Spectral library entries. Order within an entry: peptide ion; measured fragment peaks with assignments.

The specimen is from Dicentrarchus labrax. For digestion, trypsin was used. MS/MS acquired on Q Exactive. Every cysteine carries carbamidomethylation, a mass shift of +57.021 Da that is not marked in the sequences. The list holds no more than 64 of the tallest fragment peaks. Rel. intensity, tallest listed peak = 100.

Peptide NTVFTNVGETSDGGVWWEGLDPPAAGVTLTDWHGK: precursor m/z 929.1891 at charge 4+
266.149	6	int PPA
286.139	3	int VGE
287.171	3	a3
288.134	3	int WE-CO
297.155	11	b3-H2O
299.102	5	?
315.166	13	b3
316.129	9	int WE
324.145	3	int WH
337.186	6	int PPAA
341.193	10	y3
345.171	8	int WW-CO
356.120	3	?
363.163	3	int FTN
373.148	4	int WEG
373.165	7	int WW
381.177	4	int DPPA
394.207	3	int PPAAG
415.181	4	int EGLD
452.214	3	?
462.234	8	b4
493.276	5	int PPAAGV
502.206	4	int WWE
527.272	16	y4
545.272	3	b5-H2O
584.232	5	?
601.260	8	?
622.318	5	?
642.296	6	y5
652.323	3	?
659.316	3	b6-H2O
676.850	7	y13²⁺
685.276	4	?
703.289	4	?
716.373	7	y14-H2O²⁺
725.377	100	y14²⁺
741.355	3	?
743.345	11	y6
751.361	3	?
758.378	4	b7-H2O
759.366	7	b7-NH3
776.392	10	b7
782.890	6	y15²⁺
787.338	5	?
856.431	8	y7
867.944	5	y17²⁺
889.365	4	?
923.481	13	?
932.466	3	y18²⁺
957.477	22	y8
1056.547	5	y9
1103.584	3	?
1113.567	24	y10
1184.605	13	y11
1246.624	3	?
1255.642	7	y12
1352.697	20	y13
1362.582	3	b14-NH3
1379.603	5	b14
1449.746	41	y14
1460.662	3	b15-H2O
1461.658	4	b15-NH3
1478.673	5	b15
1564.772	4	y15
Match probability: 99%

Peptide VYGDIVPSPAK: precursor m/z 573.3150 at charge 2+
84.045	7	?
84.082	10	imm. K-NH3
86.097	37	imm. L/I
87.056	8	?
88.040	17	imm. D
92.486	4	?
101.072	5	?
102.056	14	?
110.072	10	?
120.081	5	?
129.103	17	y1-H2O
130.087	8	y1-NH3
136.076	100	imm. Y
147.113	14	y1
169.097	3	int PA
175.120	6	?
181.061	3	?
185.165	4	?
198.088	3	?
199.072	8	?
200.140	9	y2-H2O
201.123	3	y2-NH3
209.140	6	?
216.098	16	?
218.151	5	y2
221.092	4	int YG
226.083	7	?
230.078	3	?
235.145	76	a2
237.135	4	?
240.098	4	?
244.093	13	?
258.109	4	?
258.145	3	?
260.198	5	?
263.140	17	b2
286.140	11	int GDI
297.193	3	y3-H2O
315.203	36	y3
336.119	14	int YGD
353.183	8	int PSPA
359.240	3	?
361.245	6	?
373.136	5	?
385.207	5	y4-NH3
402.236	7	y4
412.218	5	?
421.209	8	?
432.283	10	?
435.188	6	b4
481.278	10	y5-H2O
499.289	61	y5
520.277	3	a5
531.351	10	?
548.272	4	b5
598.357	14	y6
644.435	6	?
649.369	8	?
711.441	8	y7
772.492	4	?
826.466	4	y8
883.490	32	y9
901.537	7	?
1046.547	3	y10
Match probability: 99%

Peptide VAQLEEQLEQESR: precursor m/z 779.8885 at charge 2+
110.071	5	?
129.066	8	?
129.102	7	?
143.118	26	a2
147.113	5	?
171.113	42	b2
175.119	18	y1
183.076	5	?
188.139	7	?
196.144	6	?
196.766	4	?
197.128	13	?
200.103	25	int AQ
214.155	12	int QL-CO
215.138	6	int LE-CO
224.139	8	?
225.123	9	int LE-H2O
240.098	9	int EQ-H2O
241.082	8	?
242.150	14	int QL
243.133	13	int LE
244.165	4	?
258.108	10	int EQ
262.151	42	y2
299.171	100	b3
313.187	13	int AQL
353.181	8	int QLE-H2O
354.166	9	int LEE-H2O
367.235	8	?
369.140	9	int EEQ-H2O
371.192	12	int QLE
372.176	7	int LEE
384.261	7	a4
387.151	8	int EEQ
391.193	22	y3
412.255	15	b4
442.231	8	int AQLE
482.225	8	?
501.238	5	y4-H2O
519.252	41	y4
523.289	7	b5-H2O
611.270	5	?
648.294	55	y5
670.341	6	b6
677.318	5	?
685.830	17	y11-H2O²⁺
686.333	18	y11-H2O²⁺ M+1
743.365	5	y6-H2O
761.377	59	y6
771.376	4	p-NH3²⁺
798.396	4	b7
871.426	11	y7-H2O
872.412	12	y7-NH3
889.437	57	y7
1000.469	11	y8-H2O
1018.478	71	y8
1026.457	6	?
1129.514	18	y9-H2O
1147.522	100	y9
1243.594	8	?
1260.604	69	y10
1371.648	5	y11-NH3
1372.635	4	?
1388.664	5	y11
Match probability: 99%

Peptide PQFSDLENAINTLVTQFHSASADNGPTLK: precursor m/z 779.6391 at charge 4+
215.140	24	int TL
216.098	50	int NT
226.083	31	int EN-H2O
226.119	73	b2
228.135	19	int IN
230.114	17	int TQ
244.093	27	int EN
260.197	17	y2
283.177	16	?
284.161	16	?
285.136	16	int FH
298.214	21	?
301.187	13	?
311.172	41	int INT-H2O
312.156	14	?
329.182	53	int INT
373.188	33	b3
411.298	16	?
428.252	22	int NTLV
458.299	16	y4
460.220	25	b4
501.730	51	?
515.320	31	y5
539.227	16	?
557.238	29	b5-H2O
575.247	100	b5
629.363	72	y6
660.338	23	a6
665.818	15	?
670.316	14	b6-H2O
688.332	83	b6
744.393	24	y7
787.388	43	y15²⁺
787.479	27	?
815.427	20	y8
817.375	86	b7
836.920	60	y16²⁺
858.002	15	?
893.463	31	y17²⁺
902.460	43	y9
908.473	18	?
914.392	28	b8-NH3
931.417	78	b8
943.981	27	y18²⁺
944.487	34	y18²⁺ M+1
967.417	14	?
973.497	45	y10
985.432	36	b9-NH3
992.004	19	y19-H2O²⁺
992.499	50	y19-NH3²⁺
1001.006	47	y19²⁺
1002.450	91	b9
1036.531	18	?
1058.548	14	?
1060.531	97	y11
1075.413	16	?
1115.541	14	b10
1149.619	14	?
1197.590	84	y12
1344.656	50	y13
1472.721	13	y14
1573.766	30	y15
1574.768	38	y15 M+1
1672.835	14	y16
Match probability: 99%

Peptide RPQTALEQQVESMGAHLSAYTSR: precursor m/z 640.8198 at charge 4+
183.113	11	int LS-H2O
200.139	8	?
201.123	8	int LS
212.102	7	?
223.107	29	?
229.118	9	int VE
239.114	9	?
240.097	36	int EQ-H2O
242.149	9	?
243.134	8	int LE
251.102	18	?
251.150	7	int HL
254.161	9	b2
257.124	10	int QQ
258.108	11	int EQ
266.124	6	int GAH
277.656	7	b5²⁺
294.144	7	?
322.139	23	?
334.197	8	b6²⁺
351.129	8	?
363.198	9	y3
398.719	10	b7²⁺
405.176	7	?
407.230	8	?
462.748	11	b8²⁺
465.256	7	b4-H2O
467.741	16	y8²⁺
483.266	12	b4
484.197	7	?
526.261	14	y4
526.309	15	a5
526.777	11	b9²⁺
531.769	13	y10²⁺
554.304	71	b5
563.951	7	?
597.295	29	y5
606.286	9	?
667.387	100	b6
684.330	80	y6
696.321	24	y13-H2O²⁺
705.326	39	y13²⁺
719.370	14	?
754.860	22	y14²⁺
768.437	18	a7
796.432	86	b7
797.419	83	y7
810.378	13	y15-NH3²⁺
830.404	8	?
844.918	13	?
845.419	15	?
847.430	12	?
896.494	7	a8
924.488	41	b8
934.473	44	y8
960.513	10	?
1005.512	11	y9
1024.553	8	a9
1031.550	14	?
1052.547	24	b9
1062.530	33	y10
1193.571	8	y11
1280.601	14	y12
1409.642	7	y13
Match probability: 99%